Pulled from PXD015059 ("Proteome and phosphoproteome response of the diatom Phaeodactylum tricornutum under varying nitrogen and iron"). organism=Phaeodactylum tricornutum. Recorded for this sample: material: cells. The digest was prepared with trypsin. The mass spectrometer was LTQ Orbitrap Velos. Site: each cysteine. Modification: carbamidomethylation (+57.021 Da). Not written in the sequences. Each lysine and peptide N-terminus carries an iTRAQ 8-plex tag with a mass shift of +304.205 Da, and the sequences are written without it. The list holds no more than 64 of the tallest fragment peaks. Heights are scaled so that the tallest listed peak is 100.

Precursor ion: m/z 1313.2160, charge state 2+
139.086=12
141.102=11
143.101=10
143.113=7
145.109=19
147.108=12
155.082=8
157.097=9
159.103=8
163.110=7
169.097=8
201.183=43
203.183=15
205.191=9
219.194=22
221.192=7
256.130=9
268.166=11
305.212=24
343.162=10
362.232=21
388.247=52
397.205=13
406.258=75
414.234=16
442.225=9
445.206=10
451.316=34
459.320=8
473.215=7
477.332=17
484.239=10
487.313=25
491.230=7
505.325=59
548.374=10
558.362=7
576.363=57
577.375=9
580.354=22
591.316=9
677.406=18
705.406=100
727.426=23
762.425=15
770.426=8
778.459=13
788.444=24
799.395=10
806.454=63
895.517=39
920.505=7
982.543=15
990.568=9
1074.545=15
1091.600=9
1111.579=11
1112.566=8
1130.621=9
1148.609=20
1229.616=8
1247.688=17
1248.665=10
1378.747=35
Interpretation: TVAETPSTGVPGIESPAFEK
How sure: near certain, 99%
Alternatives: none found
Modified residues: only the fixed ones
Molecular formula: C103[13C]14H189N27[15N]2O38
Theoretical neutral mass: 2624.4159 Da
Mass error: +0.6 ppm
Backbone bonds with an ion: 13 of 19
Protein match: Uncharacterized protein (PHATRDRAFT_50191, B7GD91)
Organism: Phaeodactylum tricornutum
Identified fragments: y1 at 451.316 | y2 at 580.354 | y3 at 727.426 | y5 at 895.517 | y6 at 982.543 | y7 at 1111.579 | y10 at 1378.747 | b1 at 406.258 | b2 at 505.325 | b3 at 576.363 | b4 at 705.406 | b5 at 806.454 | b9 at 1148.609 | b10 at 1247.688 | b2-H2O at 487.313 | b5-H2O at 788.444 | a2 at 477.332 | a3 at 548.374 | a4 at 677.406 | a5 at 778.459 | int. PA-CO at 141.102 | int. PG at 155.082 | int. GV at 157.097 | int. PA at 169.097 | int. SPA at 256.130 | int. PGI at 268.166 | int. PSTG at 343.162 | int. PGIE at 397.205 | int. PSTGV at 442.225 | int. PAFE at 445.206 | int. PGIES at 484.239 | intact tag at 305.212